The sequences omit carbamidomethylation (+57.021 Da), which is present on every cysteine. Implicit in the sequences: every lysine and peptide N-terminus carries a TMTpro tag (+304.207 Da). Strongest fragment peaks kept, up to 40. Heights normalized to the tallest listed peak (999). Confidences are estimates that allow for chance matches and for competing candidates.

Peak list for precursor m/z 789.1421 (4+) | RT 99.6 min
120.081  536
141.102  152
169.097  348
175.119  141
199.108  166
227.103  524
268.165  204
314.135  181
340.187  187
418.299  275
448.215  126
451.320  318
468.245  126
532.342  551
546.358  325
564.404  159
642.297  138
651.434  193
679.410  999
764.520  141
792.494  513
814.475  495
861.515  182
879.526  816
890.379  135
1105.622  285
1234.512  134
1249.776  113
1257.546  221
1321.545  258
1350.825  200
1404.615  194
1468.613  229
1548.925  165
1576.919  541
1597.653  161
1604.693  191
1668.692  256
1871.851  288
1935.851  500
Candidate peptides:
1. LNFLSPELPAVAEFSTNETM[+15.9949]GHSADR (99%)
Mods: oxidation on M20
Calculated mass: 3152.5409 Da
Explained intensity: 77%
Bonds covered: 16 of 25
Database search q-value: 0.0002
Organism: Rattus norvegicus
Observed mass: 3152.539 Da
Identified fragments:
  120.081 imm F
  141.102 internal PA-CO
  169.097 internal PA
  175.119 y(1)
  199.108 internal PE-CO
  227.103 internal PE
  268.165 internal PAV
  314.135 internal SPE
  340.187 internal PEL
  418.299 b(1)
  448.215 y(4)
  468.245 internal PAVAE
  532.342 b(2)
  642.297 y(6)
  679.410 b(3)
  792.494 b(4)
  861.515 b(5)-H2O
  879.526 b(5)
  890.379 y(8)
  1105.622 b(7)
  1234.512 y(11)
  1257.546 y(12)-CH4SO
  1321.545 y(12)
  1404.615 y(13)-CH4SO
  1468.613 y(13)
  1597.653 y(14)
  1604.693 y(15)-CH4SO
  1668.692 y(15)
  1871.851 y(18)-CH4SO
  1935.851 y(18)

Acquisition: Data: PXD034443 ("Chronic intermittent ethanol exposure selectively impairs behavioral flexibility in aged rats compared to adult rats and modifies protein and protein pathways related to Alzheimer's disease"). The sample under study is from Rattus norvegicus. Sample details: material: hippocampus; time: young adult (8 weeks old at start); tmt mix: ethanol gavage and water gavage rats; fraction: 6. Digest: trypsin. Spectra were acquired on Q Exactive HF.